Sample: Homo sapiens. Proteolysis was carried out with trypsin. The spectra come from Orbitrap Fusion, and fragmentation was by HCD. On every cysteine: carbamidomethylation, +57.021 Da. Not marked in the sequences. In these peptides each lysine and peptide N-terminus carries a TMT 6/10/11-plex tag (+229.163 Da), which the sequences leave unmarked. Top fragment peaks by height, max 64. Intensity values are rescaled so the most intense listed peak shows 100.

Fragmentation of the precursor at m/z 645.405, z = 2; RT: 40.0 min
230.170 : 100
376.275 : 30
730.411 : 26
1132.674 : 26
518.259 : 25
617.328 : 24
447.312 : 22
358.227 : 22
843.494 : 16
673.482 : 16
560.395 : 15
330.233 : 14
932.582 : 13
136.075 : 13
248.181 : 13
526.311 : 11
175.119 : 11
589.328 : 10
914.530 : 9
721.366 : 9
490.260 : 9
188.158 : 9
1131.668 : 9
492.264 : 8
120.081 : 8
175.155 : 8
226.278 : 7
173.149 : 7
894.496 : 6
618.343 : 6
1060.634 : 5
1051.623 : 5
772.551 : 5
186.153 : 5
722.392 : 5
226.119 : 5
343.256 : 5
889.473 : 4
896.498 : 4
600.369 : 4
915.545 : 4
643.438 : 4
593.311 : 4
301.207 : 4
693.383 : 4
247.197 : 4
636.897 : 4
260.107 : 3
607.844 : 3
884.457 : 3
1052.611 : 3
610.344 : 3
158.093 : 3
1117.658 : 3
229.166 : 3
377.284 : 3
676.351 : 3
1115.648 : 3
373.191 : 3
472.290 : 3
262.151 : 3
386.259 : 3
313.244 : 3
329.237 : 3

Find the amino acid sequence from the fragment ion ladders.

The uncharged mass of the precursor at m/z 645.405 (2+) is 1288.795 Da.

y-ion ladder, read starting at the C-terminus, from H2O plus a proton (19.018):
y1 376.275: +357.257 = K(+229.16)
y2 447.312: +71.037 = A
y3 560.395: +113.083 = L/I
y4 673.482: +113.087 = L/I
y5 772.551: +99.069 = V
y6 932.582: +160.031 = C(+57.02)
Gap from the last y ion to MH+: 357.22 = Q with the terminal +229.16

b ladder as read from the N-terminus, with a proton (1.007) as the base:
b1 358.227: +357.220 = Q with the terminal +229.16
b2 518.259: +160.032 = C(+57.02)
b3 617.328: +99.069 = V
b4 730.411: +113.083 = L/I
b5 843.494: +113.083 = L/I
b6 914.530: +71.036 = A
Whole peptide (MH+, less water) minus the last b ion: 357.26 = K(+229.16)

The peptide assignment is QCVLLAK, for which the calculated mass is 1288.794 Da. These steps cannot tell L from I.

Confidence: secure, 99%
Marked peaks:
- 230.17: cleaved tag
- 260.11: internal CV
- 330.23: a1
- 358.23: b1
- 373.19: internal CVL
- 376.28: y1
- 447.31: y2
- 490.26: a2
- 518.26: b2
- 560.40: y3
- 589.33: a3
- 617.33: b3
- 636.90: p-NH3++
- 673.48: y4
- 730.41: b4
- 772.55: y5
- 843.49: b5
- 914.53: b6
- 915.55: y6-NH3
- 932.58: y6